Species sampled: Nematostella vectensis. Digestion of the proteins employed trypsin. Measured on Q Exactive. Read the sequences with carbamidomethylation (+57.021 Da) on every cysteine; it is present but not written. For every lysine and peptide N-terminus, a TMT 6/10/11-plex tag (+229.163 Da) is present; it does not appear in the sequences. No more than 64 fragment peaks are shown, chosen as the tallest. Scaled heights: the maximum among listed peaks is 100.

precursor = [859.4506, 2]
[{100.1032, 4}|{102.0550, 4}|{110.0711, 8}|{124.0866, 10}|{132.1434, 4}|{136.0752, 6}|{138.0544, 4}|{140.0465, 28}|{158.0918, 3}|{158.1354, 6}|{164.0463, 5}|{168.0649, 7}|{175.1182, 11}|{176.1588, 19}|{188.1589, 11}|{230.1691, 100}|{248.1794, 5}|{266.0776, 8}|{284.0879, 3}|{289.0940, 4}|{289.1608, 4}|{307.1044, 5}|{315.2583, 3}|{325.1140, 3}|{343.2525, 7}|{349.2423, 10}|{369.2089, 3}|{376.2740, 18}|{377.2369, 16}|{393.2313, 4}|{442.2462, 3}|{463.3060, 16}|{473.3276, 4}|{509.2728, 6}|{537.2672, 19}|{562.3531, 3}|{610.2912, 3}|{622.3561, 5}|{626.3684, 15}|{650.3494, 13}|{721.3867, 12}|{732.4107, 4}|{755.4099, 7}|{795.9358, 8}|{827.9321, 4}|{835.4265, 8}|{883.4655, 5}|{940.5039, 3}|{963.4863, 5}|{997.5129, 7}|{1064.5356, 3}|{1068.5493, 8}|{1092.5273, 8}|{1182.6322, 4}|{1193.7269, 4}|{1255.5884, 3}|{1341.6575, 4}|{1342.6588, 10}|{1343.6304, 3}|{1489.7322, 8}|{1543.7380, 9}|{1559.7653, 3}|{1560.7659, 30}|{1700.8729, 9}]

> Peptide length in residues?
Length: 10 residues.

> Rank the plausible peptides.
{"FCLANQEYSK": "high, 99%"}

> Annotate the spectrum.
y_1+ (376.2740), y_2+ (463.3060), y_3+ (626.3684), y_4+ (755.4099), y_5+ (883.4655), y_6+ (997.5129), y_7+ (1068.5493), y_9+ (1341.6575), b_1+ (377.2369), b_2+ (537.2672), b_3+ (650.3494), b_4+ (721.3867), b_5+ (835.4265), b_6+ (963.4863), b_7+ (1092.5273), b_8+ (1255.5884), a_1+ (349.2423), a_2+ (509.2728), a_3+ (622.3561), a_7+ (1064.5356), immonium E (102.0550), immonium Y (136.0752), whole tag (230.1691)